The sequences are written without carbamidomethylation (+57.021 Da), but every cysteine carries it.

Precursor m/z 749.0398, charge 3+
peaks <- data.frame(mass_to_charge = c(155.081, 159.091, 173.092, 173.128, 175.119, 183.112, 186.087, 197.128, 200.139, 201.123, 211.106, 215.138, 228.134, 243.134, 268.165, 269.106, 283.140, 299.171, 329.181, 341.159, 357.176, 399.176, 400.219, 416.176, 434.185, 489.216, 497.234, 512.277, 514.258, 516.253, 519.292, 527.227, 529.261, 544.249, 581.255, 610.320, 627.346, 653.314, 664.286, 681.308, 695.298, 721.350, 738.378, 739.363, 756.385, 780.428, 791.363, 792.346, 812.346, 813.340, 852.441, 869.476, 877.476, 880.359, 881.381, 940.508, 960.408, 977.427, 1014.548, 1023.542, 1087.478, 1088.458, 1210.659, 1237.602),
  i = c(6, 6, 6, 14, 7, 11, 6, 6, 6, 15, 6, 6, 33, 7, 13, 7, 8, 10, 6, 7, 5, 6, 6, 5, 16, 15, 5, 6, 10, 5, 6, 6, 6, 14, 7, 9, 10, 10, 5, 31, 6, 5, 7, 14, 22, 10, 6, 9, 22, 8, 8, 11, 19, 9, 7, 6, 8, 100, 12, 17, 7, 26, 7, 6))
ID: LNATNIELATVQPGQNFHMF 0.99
Error: -1.0 ppm; Share of listed intensity explained: 72%; Specificity: one end was not made by the enzyme; Stretches of unproven order: L1-N2, T10-Q12, P13-Q15, H18-F20
Assignments: {"int(PG)": 155.08, "int(AT)": 173.09, "int(TV-CO)": 173.13, "int(TV-H2O)": 183.11, "int(NA)": 186.09, "a_2": 200.14, "int(TV)": 201.12, "b_2-NH3": 211.11, "int(IE-CO)": 215.14, "b_2": 228.13, "int(IE)": 243.13, "int(HM)": 269.11, "int(QPG)": 283.14, "b_3": 299.17, "int(TNI)": 329.18, "int(NIE)": 357.18, "int(NFH)": 399.18, "b_4": 400.22, "y_3-H2O": 416.18, "y_3": 434.19, "y_8(2+)": 489.22, "b_5-NH3": 497.23, "b_5": 514.26, "int(PGQNF)": 544.25, "y_4": 581.26, "b_6-NH3": 610.32, "b_6": 627.35, "y_11(2+)": 653.31, "int(PGQNFH)": 681.31, "y_5": 695.30, "b_7-H2O": 738.38, "b_7-NH3": 739.36, "b_7": 756.39, "b_8-NH3": 852.44, "b_8": 869.48, "b_9": 940.51, "y_8-NH3": 960.41, "y_8": 977.43, "b_10-H2O": 1023.54, "y_9-NH3": 1088.46}

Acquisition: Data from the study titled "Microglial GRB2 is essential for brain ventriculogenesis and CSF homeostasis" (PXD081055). The analysed material came from Mus musculus. The sample: material: whole brain; genotype: wild type (Grb2 fl/fl control). Proteolysis: trypsin. Setup: Q Exactive Plus, HCD.